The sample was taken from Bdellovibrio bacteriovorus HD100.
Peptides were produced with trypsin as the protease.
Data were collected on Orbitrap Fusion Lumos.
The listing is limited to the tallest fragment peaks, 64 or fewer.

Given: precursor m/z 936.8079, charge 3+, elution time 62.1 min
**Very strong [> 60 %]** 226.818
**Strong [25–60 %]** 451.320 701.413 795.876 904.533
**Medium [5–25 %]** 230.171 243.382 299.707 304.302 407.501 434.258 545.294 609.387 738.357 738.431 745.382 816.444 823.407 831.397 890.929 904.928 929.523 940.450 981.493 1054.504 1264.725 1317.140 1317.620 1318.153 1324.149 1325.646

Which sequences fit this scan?
[+304.2071]-EHNFTREEQDAFAIDSYK[+304.2071]
ID confidence: almost certain, 99%
Alternative assignments: -

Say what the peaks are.
451.320 = y1, 701.413 = y3, 816.444 = y4, 929.523 = y5, 434.258 = b1, 545.294 = b6^2, 738.357 = b9^2, 795.876 = b10^2, 831.397 = b11^2, 904.928 = b12^2, 940.450 = b13^2, 1054.504 = b15^2

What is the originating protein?
Probable acetyl-CoA acetyltransferase (Bd2095, Q6MLB9), residues 167 to 184.

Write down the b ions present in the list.
b1, b6, b9, b10, b11, b12, b13 and b15.